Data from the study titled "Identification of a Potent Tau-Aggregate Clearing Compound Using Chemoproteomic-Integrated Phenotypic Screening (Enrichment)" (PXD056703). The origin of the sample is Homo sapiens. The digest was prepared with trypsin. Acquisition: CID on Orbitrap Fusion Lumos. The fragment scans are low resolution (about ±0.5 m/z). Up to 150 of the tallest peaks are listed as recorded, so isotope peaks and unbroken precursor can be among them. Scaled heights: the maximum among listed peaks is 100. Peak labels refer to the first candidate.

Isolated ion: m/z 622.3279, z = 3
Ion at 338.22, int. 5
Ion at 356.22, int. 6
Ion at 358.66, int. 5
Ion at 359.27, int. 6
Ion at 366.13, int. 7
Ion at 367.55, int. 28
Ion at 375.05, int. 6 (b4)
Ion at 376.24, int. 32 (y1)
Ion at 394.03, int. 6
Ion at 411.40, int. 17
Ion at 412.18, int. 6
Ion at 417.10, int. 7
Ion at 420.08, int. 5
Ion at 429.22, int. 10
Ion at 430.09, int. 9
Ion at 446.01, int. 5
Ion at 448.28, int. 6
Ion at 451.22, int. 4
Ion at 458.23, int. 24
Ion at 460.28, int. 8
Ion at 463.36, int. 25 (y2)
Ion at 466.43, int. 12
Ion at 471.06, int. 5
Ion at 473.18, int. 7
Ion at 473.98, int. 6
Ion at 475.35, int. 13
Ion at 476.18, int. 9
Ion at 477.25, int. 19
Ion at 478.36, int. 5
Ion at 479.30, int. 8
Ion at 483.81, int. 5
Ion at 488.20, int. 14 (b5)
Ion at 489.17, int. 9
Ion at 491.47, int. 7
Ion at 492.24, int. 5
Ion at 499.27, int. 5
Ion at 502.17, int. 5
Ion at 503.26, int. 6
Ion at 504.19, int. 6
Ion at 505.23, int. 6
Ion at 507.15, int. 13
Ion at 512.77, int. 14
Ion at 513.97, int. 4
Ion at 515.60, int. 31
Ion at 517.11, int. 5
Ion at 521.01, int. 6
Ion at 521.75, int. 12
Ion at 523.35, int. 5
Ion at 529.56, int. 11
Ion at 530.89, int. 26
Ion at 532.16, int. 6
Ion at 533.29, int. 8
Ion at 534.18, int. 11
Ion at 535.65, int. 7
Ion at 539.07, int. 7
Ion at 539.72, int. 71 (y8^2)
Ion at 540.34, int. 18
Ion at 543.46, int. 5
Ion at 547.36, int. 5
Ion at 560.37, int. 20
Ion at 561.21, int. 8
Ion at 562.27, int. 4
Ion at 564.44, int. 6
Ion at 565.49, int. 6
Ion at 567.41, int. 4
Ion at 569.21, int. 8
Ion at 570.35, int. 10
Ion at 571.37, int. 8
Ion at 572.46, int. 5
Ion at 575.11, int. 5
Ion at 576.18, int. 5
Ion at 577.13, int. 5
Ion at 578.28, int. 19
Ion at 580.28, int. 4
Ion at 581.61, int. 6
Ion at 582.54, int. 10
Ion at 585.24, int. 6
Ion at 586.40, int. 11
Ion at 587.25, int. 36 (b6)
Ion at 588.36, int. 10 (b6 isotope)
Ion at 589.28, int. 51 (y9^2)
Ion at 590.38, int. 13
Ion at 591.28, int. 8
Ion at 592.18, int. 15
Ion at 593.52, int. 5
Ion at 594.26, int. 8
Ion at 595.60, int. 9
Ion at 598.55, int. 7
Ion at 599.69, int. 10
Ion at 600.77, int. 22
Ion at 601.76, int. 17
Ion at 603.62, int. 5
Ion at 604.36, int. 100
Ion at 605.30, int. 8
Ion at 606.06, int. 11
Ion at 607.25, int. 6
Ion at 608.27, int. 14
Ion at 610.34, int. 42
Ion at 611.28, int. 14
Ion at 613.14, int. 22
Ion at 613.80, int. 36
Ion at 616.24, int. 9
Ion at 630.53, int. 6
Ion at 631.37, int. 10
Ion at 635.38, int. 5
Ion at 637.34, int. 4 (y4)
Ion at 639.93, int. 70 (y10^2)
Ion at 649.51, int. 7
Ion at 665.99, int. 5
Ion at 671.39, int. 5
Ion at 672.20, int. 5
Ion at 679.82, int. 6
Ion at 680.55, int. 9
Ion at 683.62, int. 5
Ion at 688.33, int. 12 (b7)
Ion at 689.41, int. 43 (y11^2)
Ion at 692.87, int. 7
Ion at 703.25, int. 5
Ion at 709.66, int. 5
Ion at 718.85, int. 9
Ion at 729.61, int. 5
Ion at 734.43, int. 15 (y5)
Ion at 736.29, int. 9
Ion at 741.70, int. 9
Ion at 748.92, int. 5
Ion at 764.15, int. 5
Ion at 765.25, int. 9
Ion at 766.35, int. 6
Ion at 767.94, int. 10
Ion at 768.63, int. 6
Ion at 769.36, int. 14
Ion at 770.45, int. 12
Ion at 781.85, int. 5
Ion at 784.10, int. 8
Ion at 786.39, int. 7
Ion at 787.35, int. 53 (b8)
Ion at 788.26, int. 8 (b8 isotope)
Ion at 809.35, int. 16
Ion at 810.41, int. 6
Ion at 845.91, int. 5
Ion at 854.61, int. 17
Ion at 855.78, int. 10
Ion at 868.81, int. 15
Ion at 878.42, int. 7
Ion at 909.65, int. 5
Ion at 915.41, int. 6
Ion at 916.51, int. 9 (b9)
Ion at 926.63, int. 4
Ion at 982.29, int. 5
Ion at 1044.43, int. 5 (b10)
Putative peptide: TDTGIVTVEQSPSSSK[+229.1629]
Reliability: 0.99
Mods: a TMT 6/10/11-plex tag on K16; Mass error: -0.5 ppm; Cleavages seen: 11 of 15; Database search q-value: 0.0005; From protein: Biorientation of chromosomes in cell division protein 1-like 1 (BOD1L1, Q8NFC6); Residues: 2895-2910; Order not shown by the fragments: T1-G4